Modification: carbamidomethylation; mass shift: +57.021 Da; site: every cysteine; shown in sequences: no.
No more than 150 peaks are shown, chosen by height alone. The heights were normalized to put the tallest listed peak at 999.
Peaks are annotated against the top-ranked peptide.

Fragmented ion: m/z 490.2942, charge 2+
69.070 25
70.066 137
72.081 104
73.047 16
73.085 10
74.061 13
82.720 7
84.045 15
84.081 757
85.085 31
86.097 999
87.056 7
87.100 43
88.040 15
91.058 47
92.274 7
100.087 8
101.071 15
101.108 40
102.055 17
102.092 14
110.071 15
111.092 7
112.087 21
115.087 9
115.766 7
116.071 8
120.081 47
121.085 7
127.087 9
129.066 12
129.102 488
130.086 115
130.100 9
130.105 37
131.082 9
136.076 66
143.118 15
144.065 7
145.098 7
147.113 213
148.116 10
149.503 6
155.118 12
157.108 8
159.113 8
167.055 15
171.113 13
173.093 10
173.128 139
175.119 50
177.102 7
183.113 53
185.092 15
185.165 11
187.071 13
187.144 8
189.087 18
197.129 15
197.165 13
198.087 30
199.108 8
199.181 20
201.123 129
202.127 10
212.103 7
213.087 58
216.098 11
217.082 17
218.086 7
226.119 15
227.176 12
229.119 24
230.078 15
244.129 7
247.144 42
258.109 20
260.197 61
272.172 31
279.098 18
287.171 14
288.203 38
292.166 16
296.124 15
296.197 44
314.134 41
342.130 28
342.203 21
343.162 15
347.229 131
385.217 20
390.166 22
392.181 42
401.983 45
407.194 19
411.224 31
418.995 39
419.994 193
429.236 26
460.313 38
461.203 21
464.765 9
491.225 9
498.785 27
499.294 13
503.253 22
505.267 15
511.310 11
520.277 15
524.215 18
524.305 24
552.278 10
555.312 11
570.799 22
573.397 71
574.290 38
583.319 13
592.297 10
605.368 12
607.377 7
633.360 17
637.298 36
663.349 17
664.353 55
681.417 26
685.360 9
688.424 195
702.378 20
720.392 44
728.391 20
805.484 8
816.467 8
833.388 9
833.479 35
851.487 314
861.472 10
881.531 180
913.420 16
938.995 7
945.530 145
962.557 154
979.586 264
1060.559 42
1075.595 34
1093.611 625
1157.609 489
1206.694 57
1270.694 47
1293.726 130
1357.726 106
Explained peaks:
147.113,y(1)
260.197,y(2)
347.229,y(3)
460.313,y(4)
573.397,y(5)
688.424,y(6)
851.487,y(7)
292.166,b(2)
407.194,b(3)
520.277,b(4)
633.360,b(5)
720.392,b(6)
833.479,b(7)
129.102,y(1)-H2O
130.086,y(1)-NH3
390.166,b(3)-NH3
503.253,b(4)-NH3
702.378,b(6)-H2O
101.108,a(1)
605.368,a(5)
805.484,a(7)
979.586,precursor
342.203,internal DLL
392.181,internal YDL
429.236,internal DLLS
505.267,internal YDLL
84.081,Imm-K-NH3
86.097,Imm-L/I
88.040,Imm-D
136.076,Imm-Y
85.085,Imm-K-NH3 13C
87.100,Imm-L/I 13C
130.105,y(1)-H2O 13C
148.116,y(1) 13C
Matches:
#1 KYDLLSLK (0.99)
Mods: none
Elemental formula: C46H78N10O13
Calculated monoisotopic mass: 978.5750 Da
Precursor mass error: -1.2 ppm
Intensity explained: 48%
Cleavages seen: 7 of 7
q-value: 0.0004
Source protein: Cation diffusion facilitator family transporter (NVIE_027100, A0A060HNE9)
Organism: Nitrososphaera viennensis
Order not shown by the fragments: none

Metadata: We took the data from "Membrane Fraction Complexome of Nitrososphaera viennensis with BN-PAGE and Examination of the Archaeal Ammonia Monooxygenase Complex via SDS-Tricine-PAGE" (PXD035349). The material is from Nitrososphaera viennensis EN76. Sample conditions: strain: EN76; material: membrane fraction; medium: freshwater medium with ammonium chloride and pyruvate; setting: continuous bioreactor culture; extract: n-dodecyl-beta-D-maltoside solubilised membrane proteins, gel bands. Proteins were proteolysed with trypsin. What were the spectra measured on? Q Exactive HF. Peaks come from MaxQuant's processed lists, in which most multiply charged fragments are given as 1+.